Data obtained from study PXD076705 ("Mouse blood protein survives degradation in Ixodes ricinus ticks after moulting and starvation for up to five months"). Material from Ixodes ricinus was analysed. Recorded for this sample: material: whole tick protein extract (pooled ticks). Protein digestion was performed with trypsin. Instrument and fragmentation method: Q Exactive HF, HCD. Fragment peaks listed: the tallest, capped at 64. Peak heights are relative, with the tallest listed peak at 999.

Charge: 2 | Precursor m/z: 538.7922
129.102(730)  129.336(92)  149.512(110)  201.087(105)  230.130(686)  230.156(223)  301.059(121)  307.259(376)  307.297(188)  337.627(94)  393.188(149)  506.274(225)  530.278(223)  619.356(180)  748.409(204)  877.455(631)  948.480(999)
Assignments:
201.087 → internal AE
393.188 → y3
506.274 → y4
530.278 → prec-NH3²⁺
619.356 → y5
748.409 → y6
877.455 → y7
948.480 → y8
Leading candidate: KAEEILMSR
Match confidence: high
Lower-ranked matches: none found
Molecular formula: C45H81N13O15S | Theoretical neutral mass: 1075.5696 Da | Precursor mass error: +0.2 ppm | Explained intensity: 51% | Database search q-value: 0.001 | Neutral mass: 1075.570 Da | Residues whose order the peaks leave open: M7-R9